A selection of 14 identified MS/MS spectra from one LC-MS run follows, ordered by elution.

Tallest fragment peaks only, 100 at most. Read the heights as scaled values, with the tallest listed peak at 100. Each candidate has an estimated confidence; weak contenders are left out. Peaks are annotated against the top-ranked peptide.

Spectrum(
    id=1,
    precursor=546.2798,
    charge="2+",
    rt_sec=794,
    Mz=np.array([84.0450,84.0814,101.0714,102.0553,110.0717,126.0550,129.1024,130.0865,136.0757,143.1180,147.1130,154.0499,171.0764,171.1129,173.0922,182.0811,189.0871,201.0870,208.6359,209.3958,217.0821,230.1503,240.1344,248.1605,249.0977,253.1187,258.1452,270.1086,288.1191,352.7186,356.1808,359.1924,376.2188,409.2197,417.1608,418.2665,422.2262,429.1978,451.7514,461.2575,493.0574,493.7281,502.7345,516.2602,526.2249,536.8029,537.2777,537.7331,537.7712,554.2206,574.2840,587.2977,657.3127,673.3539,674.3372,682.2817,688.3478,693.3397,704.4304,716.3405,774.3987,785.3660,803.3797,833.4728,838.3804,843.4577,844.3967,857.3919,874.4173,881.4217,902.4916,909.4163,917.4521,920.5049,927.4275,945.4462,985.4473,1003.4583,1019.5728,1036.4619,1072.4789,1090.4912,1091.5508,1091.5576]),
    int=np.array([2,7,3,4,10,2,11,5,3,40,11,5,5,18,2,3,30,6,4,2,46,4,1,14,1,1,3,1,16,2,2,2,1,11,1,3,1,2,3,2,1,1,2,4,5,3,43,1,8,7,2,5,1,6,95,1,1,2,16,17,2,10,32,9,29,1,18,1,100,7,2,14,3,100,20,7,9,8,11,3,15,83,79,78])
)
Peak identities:
84.0450,Imm-E-H2O
84.0814,Imm-K-NH3
101.0714,Imm-Q
102.0553,Imm-E
129.1024,y1-H2O
130.0865,y1-NH3
147.1130,y1
230.1503,y2-H2O
248.1605,y2
359.1924,y3-NH3
376.2188,y3
516.2602,b4
537.2777,precursor-H2O²⁺
537.7712,precursor-NH3²⁺
587.2977,b5
688.3478,a6
716.3405,b6
844.3967,b7
917.4521,a8
927.4275,b8-H2O
945.4462,b8
1091.5508,precursor
Sequence: RVMEAEQTK
Reliability: 0.90
Precursor error: +0.9 ppm | Taxon: Homo sapiens
Probably mixed in: SEAEHQRAY, charge 2, m/z 545.75; its peaks: y1 182.0811, b2 217.0821, y2 253.1187, b3 288.1191, y3 409.2197, b4 417.1608, b5 554.2206, y5 674.3372, b6 682.2817, y6 803.3797, b7 838.3804, y7 874.4173, b8 909.4163, y8 1003.4583

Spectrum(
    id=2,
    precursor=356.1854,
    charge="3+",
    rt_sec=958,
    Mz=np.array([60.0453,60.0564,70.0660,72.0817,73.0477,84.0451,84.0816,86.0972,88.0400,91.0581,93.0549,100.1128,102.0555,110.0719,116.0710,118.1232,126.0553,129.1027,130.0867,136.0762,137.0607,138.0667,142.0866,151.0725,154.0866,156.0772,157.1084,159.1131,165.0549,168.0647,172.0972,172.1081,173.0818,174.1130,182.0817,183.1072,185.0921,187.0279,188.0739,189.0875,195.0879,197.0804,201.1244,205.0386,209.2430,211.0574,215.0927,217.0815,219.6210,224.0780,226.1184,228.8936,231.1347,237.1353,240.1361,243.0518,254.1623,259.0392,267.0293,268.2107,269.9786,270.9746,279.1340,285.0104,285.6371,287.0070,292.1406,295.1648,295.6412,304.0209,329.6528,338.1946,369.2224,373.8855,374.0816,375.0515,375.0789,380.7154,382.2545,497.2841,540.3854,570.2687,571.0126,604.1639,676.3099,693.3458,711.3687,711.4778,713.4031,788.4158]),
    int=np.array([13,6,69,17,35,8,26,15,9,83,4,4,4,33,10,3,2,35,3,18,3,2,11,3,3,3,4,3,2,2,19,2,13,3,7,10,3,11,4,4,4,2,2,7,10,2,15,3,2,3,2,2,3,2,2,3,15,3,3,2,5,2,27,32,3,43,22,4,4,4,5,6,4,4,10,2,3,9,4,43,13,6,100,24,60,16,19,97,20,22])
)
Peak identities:
70.0660,Imm-P
84.0816,Imm-K-NH3
88.0400,Imm-D
110.0719,Imm-H
136.0762,Imm-Y
182.0817,y1
237.1353,b2-NH3
254.1623,b2
279.1340,y2
285.6371,y5²⁺
292.1406,int PGH
382.2545,b3
497.2841,b4
570.2687,y5
788.4158,b7
Sequence: RPKDPGHPY
Reliability: 0.99
Precursor error: -1.1 ppm | Taxon: Homo sapiens

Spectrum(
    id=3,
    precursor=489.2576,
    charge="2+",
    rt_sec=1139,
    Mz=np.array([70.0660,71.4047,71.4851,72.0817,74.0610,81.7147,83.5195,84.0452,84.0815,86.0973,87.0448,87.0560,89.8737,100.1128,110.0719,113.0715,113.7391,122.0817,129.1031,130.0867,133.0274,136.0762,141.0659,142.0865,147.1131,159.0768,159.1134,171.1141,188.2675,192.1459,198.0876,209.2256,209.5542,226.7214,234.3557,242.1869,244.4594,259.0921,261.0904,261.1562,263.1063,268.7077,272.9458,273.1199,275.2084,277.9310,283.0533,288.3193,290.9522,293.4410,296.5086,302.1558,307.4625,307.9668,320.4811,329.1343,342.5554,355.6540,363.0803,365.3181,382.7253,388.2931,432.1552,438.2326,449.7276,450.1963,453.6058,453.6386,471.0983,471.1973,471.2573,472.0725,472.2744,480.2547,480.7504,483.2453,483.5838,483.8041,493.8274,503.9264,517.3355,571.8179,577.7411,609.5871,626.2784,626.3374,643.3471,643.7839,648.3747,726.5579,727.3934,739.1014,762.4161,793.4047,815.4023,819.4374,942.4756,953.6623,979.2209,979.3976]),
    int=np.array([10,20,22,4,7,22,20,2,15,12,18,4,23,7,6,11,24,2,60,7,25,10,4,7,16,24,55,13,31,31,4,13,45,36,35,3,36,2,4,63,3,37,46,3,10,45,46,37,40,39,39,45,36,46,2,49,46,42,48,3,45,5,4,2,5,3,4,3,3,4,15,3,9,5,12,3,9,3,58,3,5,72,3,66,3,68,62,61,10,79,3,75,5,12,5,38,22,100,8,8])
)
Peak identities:
74.0610,Imm-T
84.0452,Imm-E-H2O
84.0815,Imm-K-NH3
86.0973,Imm-L/I
87.0560,Imm-N
129.1031,y1-H2O
130.0867,y1-NH3
141.0659,b2-H2O
147.1131,y1
159.0768,b2
198.0876,b3-H2O
275.2084,y2
388.2931,y3
480.2547,precursor-H2O²⁺
480.7504,precursor-NH3²⁺
517.3355,y4
648.3747,y5
762.4161,y6
819.4374,y7
Sequence: GTGNMEIKK
Reliability: 0.90
Precursor error: -0.5 ppm | Taxon: Homo sapiens

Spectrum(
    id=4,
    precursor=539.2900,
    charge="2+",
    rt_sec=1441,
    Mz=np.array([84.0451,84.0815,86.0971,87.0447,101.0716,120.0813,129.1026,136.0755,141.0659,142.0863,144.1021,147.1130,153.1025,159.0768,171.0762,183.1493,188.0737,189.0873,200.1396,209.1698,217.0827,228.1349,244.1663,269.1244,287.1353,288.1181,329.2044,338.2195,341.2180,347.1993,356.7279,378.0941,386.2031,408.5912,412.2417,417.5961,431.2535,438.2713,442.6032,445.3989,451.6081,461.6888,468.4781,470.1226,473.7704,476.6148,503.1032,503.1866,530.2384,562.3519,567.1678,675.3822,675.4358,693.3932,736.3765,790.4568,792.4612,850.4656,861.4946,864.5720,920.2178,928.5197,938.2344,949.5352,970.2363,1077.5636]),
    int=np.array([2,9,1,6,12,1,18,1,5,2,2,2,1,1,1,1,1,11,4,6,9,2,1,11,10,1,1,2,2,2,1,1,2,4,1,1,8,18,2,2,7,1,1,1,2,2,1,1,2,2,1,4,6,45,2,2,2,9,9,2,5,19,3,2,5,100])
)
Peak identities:
84.0451,Imm-E-H2O
84.0815,Imm-K-NH3
86.0971,Imm-L/I
189.0873,a2
217.0827,b2
288.1181,b3
338.2195,y5²⁺
431.2535,y7²⁺
562.3519,y4
675.4358,y5
790.4568,y6
861.4946,y7
928.5197,b8
1077.5636,precursor
Sequence: SEADLRKKM
Reliability: 0.99
Precursor error: +0.6 ppm | Taxon: Homo sapiens

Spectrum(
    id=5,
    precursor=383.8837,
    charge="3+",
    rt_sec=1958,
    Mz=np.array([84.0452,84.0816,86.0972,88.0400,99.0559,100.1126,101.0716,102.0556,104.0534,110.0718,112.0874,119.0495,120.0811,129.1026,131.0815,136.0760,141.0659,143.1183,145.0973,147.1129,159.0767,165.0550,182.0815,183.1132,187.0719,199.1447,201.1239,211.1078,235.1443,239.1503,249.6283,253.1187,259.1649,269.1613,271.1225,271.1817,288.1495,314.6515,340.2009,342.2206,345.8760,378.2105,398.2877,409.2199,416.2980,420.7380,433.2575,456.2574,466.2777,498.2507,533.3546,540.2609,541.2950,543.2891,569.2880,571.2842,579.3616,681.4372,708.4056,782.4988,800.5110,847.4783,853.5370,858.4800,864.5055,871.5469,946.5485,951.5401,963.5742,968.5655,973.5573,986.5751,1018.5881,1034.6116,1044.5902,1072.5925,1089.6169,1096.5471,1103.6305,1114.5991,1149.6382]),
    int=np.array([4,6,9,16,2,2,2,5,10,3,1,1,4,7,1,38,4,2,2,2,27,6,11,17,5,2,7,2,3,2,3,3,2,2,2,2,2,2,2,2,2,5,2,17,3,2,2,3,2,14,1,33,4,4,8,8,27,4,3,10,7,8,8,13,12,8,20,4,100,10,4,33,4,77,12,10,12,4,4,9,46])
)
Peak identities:
84.0452,Imm-E-H2O
84.0816,Imm-K-NH3
86.0972,Imm-L/I
88.0400,a1
102.0556,Imm-E
112.0874,Imm-R-NH3
136.0760,Imm-Y
159.0767,a2
182.0815,y1
187.0719,b2
378.2105,precursor-NH3³⁺
398.2877,int IRK
420.7380,b7²⁺
456.2574,int AVRE
466.2777,y3
543.2891,a5
571.2842,b5
579.3616,y4
708.4056,y5
847.4783,y6-NH3
864.5055,y6
946.5485,y7-NH3
951.5401,b8-NH3
963.5742,y7
968.5655,b8
1034.6116,y8
1149.6382,precursor
Sequence: DAVREIRKY
Reliability: 0.99
Precursor error: -0.8 ppm | Taxon: Homo sapiens

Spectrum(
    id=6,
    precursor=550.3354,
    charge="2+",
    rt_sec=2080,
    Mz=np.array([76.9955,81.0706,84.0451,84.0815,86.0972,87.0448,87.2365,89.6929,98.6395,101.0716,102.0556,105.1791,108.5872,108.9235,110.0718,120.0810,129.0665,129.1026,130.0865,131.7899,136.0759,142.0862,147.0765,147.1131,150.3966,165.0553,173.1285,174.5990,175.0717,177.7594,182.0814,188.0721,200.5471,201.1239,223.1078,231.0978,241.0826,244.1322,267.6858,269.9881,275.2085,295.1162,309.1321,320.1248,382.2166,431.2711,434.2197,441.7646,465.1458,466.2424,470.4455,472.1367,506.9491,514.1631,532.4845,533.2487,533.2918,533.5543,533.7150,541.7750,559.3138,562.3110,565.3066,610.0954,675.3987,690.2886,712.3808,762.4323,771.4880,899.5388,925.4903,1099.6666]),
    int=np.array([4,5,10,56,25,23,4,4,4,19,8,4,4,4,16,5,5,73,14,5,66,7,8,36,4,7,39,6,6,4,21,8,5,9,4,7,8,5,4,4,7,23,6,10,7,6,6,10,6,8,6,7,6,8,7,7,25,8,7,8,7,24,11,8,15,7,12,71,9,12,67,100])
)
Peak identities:
84.0451,Imm-Q-NH3
84.0815,Imm-K-NH3
86.0972,Imm-L/I
101.0716,Imm-Q
110.0718,Imm-H
120.0810,Imm-F
129.1026,y1-H2O
130.0865,y1-NH3
147.1131,y1
173.1285,a2
201.1239,b2
275.2085,y2
441.7646,y7-NH3²⁺
466.2424,b4
565.3066,b5
712.3808,b6
771.4880,y6
1099.6666,precursor
Sequence: SIQHVFIKK
Reliability: 0.99
Precursor error: +1.2 ppm | Taxon: Homo sapiens

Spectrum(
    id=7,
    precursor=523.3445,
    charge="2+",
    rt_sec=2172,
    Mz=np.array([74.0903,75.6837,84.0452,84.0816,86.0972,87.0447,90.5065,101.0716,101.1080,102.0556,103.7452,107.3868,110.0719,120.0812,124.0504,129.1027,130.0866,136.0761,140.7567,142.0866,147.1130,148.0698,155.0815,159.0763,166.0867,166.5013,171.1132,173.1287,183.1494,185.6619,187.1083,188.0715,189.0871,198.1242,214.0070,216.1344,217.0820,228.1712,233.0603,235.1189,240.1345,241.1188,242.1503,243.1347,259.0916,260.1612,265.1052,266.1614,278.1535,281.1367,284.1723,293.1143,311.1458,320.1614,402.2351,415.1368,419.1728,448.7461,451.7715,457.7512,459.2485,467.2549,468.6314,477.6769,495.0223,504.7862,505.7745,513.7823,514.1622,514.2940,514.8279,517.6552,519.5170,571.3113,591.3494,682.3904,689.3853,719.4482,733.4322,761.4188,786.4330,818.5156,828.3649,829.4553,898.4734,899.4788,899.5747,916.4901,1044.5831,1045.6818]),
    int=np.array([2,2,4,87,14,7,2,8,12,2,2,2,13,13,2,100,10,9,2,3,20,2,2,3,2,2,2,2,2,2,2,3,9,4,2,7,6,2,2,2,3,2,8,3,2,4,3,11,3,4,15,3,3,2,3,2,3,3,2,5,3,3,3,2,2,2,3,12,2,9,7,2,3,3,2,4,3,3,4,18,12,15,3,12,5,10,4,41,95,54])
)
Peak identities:
84.0816,Imm-K-NH3
86.0972,Imm-L/I
101.1080,a1
129.1027,y1-H2O
130.0866,y1-NH3
147.1130,y1
228.1712,b2
278.1535,y2
514.8279,precursor-NH3²⁺
591.3494,y5
719.4482,y6
818.5156,y7
899.5747,b8
1045.6818,precursor
Sequence: KVVKVTIMK
Reliability: 0.90
Precursor error: +1.5 ppm | Taxon: Homo sapiens
Probably mixed in: KSFGELVHK, charge 2, m/z 522.80; its peaks: b2 216.1344, y2 284.1723, y6 682.3904, b7 761.4188, y7 829.4553, b8 898.4734, y8 916.4901

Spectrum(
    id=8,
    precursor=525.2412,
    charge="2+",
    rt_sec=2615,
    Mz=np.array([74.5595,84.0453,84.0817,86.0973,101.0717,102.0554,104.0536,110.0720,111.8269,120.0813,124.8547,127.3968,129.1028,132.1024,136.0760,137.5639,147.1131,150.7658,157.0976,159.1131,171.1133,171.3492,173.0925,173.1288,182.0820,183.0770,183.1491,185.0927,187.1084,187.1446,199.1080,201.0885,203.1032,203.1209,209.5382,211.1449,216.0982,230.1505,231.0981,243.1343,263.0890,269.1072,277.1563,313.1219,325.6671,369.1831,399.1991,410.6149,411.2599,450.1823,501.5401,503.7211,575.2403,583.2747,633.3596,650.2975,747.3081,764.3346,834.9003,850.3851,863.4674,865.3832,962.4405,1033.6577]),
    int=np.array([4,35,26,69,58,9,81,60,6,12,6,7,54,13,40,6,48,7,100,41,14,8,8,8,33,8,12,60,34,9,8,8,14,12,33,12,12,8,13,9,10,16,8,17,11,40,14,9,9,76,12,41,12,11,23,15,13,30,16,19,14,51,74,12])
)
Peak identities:
104.0536,Imm-M
110.0720,Imm-H
136.0760,Imm-Y
157.0976,a2
171.1133,int PT-CO
182.0820,y1
185.0927,b2
199.1080,int PT
216.0982,int TN
269.1072,int HM
313.1219,y2
369.1831,b7²⁺
450.1823,y3
583.2747,b6-NH3
650.2975,y5
747.3081,y6-NH3
764.3346,y6
850.3851,b8-H2O
865.3832,y7
962.4405,y8
Sequence: SPTNTVHMY
Reliability: 0.99
Precursor error: +2.9 ppm | Taxon: Homo sapiens

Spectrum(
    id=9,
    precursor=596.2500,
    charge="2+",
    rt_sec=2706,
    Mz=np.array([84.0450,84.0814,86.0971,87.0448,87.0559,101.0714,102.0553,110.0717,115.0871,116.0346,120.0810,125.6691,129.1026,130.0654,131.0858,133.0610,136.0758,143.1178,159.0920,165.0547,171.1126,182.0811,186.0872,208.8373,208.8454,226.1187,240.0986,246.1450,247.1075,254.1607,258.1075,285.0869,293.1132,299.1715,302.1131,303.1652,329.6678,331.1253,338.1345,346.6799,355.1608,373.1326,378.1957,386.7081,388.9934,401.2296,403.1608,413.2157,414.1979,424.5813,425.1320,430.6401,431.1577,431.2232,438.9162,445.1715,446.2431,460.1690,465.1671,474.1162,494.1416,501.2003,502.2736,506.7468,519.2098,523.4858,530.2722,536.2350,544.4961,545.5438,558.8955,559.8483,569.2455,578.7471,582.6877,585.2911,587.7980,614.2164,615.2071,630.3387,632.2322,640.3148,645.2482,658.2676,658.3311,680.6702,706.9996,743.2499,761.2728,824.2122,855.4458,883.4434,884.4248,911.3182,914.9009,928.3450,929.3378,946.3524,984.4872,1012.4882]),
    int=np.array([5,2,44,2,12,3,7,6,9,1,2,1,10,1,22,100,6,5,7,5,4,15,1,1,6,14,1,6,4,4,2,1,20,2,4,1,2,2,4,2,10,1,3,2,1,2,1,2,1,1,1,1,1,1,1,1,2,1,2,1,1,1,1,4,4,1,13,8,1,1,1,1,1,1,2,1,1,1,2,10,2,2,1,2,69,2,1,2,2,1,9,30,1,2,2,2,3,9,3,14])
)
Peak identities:
84.0450,Imm-E-H2O
86.0971,Imm-L/I
87.0559,Imm-N
101.0714,Imm-Q
102.0553,Imm-E
116.0346,y1-NH3
133.0610,y1
159.0920,Imm-W
246.1450,y2
299.1715,int QGL
302.1131,b2
303.1652,y3
331.1253,int DTN
373.1326,int DEQ
403.1608,b3
413.2157,y4-H2O
414.1979,y4-NH3
431.2232,y4
460.1690,int TNDE
614.2164,b5-H2O
615.2071,b5-NH3
632.2322,b5
658.2676,y6-NH3
761.2728,b6
928.3450,b8-H2O
946.3524,b8
Sequence: WDTNDEQGLN
Reliability: 0.99
Precursor error: +1.2 ppm | Taxon: Homo sapiens

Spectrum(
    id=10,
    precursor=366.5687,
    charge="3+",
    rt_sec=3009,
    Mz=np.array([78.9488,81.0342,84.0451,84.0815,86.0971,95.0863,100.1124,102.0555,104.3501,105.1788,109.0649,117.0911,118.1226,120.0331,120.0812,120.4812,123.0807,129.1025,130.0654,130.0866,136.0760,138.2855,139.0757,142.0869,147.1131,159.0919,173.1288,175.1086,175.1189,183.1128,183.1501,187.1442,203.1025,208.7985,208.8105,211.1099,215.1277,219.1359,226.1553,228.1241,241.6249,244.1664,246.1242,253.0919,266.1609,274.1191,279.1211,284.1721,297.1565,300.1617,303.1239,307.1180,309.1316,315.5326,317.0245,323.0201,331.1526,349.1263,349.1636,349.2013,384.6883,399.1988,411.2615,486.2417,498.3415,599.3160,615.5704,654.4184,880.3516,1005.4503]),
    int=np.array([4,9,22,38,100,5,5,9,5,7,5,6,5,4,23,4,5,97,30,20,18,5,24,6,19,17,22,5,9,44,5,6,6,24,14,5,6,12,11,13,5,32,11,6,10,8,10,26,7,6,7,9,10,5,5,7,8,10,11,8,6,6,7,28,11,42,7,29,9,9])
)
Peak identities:
84.0815,Imm-K-NH3
86.0971,Imm-L/I
129.1025,y1-H2O
130.0866,y1-NH3
147.1131,y1
175.1086,a2
203.1025,b2
226.1553,y2-H2O
244.1664,y2
411.2615,int PLTV
654.4184,b6
Sequence: TTLKPLTVPK
Reliability: 0.90
Precursor error: -1.2 ppm | Taxon: Homo sapiens

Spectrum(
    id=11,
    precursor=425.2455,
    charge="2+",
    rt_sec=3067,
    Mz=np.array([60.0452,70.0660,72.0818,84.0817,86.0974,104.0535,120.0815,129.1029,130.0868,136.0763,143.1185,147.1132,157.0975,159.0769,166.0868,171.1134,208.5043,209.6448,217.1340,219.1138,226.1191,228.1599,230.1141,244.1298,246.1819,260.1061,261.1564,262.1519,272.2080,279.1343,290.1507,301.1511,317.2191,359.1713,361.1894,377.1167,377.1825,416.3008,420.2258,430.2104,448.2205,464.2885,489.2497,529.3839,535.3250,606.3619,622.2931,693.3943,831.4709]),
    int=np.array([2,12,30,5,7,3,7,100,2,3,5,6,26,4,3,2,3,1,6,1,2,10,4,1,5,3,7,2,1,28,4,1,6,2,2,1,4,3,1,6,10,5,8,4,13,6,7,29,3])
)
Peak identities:
60.0452,Imm-S
72.0818,Imm-V
84.0817,Imm-K-NH3
120.0815,Imm-F
129.1029,a2
130.0868,y1-NH3
143.1185,int AV-CO
147.1132,y1
157.0975,b2
159.0769,int SA
171.1134,int AV
219.1138,int AF
226.1191,b3-H2O
230.1141,int SAA
244.1298,b3
246.1819,y2
290.1507,int AAF
317.2191,y3
361.1894,int AAFA
377.1825,int SAAF
464.2885,y4
535.3250,y5
606.3619,y6
693.3943,y7
Sequence: GVSAAFAVK
Reliability: 0.99
Precursor error: +1.0 ppm | Taxon: Homo sapiens

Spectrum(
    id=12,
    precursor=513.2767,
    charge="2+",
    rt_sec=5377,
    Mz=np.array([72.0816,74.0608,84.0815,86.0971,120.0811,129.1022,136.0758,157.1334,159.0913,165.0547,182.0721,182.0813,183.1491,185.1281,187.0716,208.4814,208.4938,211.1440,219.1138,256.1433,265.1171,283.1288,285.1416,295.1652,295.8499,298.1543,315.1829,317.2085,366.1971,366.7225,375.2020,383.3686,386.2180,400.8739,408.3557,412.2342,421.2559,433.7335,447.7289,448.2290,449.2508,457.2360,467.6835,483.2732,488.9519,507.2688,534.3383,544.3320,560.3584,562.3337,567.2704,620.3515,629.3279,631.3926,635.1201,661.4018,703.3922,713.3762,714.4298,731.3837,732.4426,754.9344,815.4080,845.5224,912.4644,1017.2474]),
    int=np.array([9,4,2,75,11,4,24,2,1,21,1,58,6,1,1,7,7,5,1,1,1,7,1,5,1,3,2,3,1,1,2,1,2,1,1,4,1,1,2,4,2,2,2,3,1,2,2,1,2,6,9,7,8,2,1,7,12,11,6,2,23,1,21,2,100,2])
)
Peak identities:
74.0608,Imm-T
84.0815,Imm-K-NH3
86.0971,Imm-L/I
120.0811,Imm-F
136.0758,Imm-Y
159.0913,Imm-W
182.0813,y1
183.1491,a2
211.1440,b2
219.1138,int AF
265.1171,y2-H2O
283.1288,y2
315.1829,int WK
386.2180,int WKA
412.2342,int PWK
447.7289,y7-H2O²⁺
483.2732,int PWKA
629.3279,y5
731.3837,int PWKAFT
815.4080,y6
912.4644,y7
Sequence: LPWKAFTY
Reliability: 0.95
Precursor error: +0.6 ppm | Taxon: Homo sapiens

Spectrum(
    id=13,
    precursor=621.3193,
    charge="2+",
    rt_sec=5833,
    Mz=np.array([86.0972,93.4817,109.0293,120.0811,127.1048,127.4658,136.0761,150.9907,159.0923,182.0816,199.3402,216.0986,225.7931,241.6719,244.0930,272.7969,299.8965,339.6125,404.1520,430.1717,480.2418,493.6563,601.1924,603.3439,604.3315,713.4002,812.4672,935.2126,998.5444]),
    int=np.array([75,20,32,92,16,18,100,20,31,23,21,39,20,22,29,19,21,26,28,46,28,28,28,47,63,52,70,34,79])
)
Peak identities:
86.0972,Imm-L/I
136.0761,Imm-Y
159.0923,Imm-W
182.0816,y1
216.0986,a2
244.0930,b2
430.1717,b3
713.4002,y5
812.4672,y6
998.5444,y7
Sequence: NEWVVRLYY
Reliability: 0.99
Precursor error: -0.0 ppm | Taxon: Homo sapiens

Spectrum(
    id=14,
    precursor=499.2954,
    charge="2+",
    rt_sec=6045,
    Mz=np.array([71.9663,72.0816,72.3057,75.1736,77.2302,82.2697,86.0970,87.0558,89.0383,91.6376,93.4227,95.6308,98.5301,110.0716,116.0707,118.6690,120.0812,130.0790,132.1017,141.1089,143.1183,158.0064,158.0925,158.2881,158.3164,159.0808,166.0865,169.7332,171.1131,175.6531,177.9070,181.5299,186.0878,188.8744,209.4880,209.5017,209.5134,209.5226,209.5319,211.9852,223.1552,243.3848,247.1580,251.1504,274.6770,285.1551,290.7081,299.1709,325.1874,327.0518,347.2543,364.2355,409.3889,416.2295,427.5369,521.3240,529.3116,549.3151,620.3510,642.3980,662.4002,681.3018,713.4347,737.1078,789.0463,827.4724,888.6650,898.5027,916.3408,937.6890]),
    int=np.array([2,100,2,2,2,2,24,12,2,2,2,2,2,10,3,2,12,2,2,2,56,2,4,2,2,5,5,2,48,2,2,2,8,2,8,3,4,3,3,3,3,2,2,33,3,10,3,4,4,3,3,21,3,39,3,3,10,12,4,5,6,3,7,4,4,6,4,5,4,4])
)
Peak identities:
72.0816,Imm-V
86.0970,Imm-L/I
87.0558,Imm-N
110.0716,Imm-H
120.0812,Imm-F
143.1183,a2
158.0925,int AN-CO
166.0865,y1
171.1131,b2
186.0878,int AN
223.1552,int IH-CO
251.1504,int IH
285.1551,b3
299.1709,int NAI
364.2355,int IIH
416.2295,y3
529.3116,y4
642.3980,y5
713.4347,y6
827.4724,y7
Sequence: VANAIIHLF
Reliability: 0.99
Precursor error: +0.6 ppm | Taxon: Homo sapiens

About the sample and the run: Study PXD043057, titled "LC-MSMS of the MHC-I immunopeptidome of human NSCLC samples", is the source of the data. Organism of origin: Homo sapiens. Recorded for this sample: material: lung tumor tissue; clinical group: non-small cell lung carcinoma; extract: MHC class I immunoprecipitation (W6/32), eluted peptides. These are peptides measured without any protease digest. Acquired on orbitrap.